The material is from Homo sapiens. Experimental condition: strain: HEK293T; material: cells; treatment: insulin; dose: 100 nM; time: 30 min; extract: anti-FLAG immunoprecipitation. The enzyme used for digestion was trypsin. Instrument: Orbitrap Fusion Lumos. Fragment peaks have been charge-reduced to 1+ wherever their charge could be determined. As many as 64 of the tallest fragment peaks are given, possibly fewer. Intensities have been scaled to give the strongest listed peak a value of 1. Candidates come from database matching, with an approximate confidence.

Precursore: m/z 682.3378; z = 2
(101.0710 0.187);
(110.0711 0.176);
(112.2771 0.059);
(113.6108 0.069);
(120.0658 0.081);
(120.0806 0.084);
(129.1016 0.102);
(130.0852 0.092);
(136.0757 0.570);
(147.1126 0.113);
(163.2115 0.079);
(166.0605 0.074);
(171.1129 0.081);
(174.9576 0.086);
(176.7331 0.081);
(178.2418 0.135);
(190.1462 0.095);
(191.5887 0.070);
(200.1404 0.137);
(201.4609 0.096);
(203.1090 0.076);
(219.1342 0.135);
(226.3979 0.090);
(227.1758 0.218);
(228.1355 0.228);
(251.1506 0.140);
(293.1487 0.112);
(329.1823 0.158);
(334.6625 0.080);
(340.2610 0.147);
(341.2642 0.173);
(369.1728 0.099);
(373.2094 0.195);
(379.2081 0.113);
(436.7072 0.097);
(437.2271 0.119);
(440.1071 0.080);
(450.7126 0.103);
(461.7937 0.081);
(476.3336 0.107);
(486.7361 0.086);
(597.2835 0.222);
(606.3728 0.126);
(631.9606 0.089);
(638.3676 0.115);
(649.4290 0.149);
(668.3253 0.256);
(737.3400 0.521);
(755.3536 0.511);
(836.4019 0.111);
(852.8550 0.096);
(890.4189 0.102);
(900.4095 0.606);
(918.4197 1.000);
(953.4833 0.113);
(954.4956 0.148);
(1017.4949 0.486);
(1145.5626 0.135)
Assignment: IHQM[Oxidation]AASYVQVT - 0.99
Elemental formula: C59H94N16O19S; Theoretical neutral mass: 1362.6602 Da; Error: +0.6 ppm; Share of listed intensity explained: 62%; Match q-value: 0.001; Protein's organism: Homo sapiens; Cleavage: one end was not made by the enzyme; Residues whose order the peaks leave open: I1-H2, M4-A5
Assigned peaks: 918.4197 b8, 900.4095 b8-H2O, 136.0757 immonium Y, 737.3400 b7-H2O, 755.3536 b7, 1017.4949 b9, 668.3253 b6, 228.1355 internal VQ, 597.2835 b5, 101.0710 immonium Q, 110.0711 immonium H, 329.1823 y3-H2O, 251.1506 b2, 200.1404 internal VQ-CO, 219.1342 y2, 1145.5626 b10, 953.4833 b9-CH4SO, 379.2081 b3, 450.7126 b8-H2O^2, 890.4189 a8, 369.1728 b7-H2O^2, 120.0658 y1, 334.6625 b6^2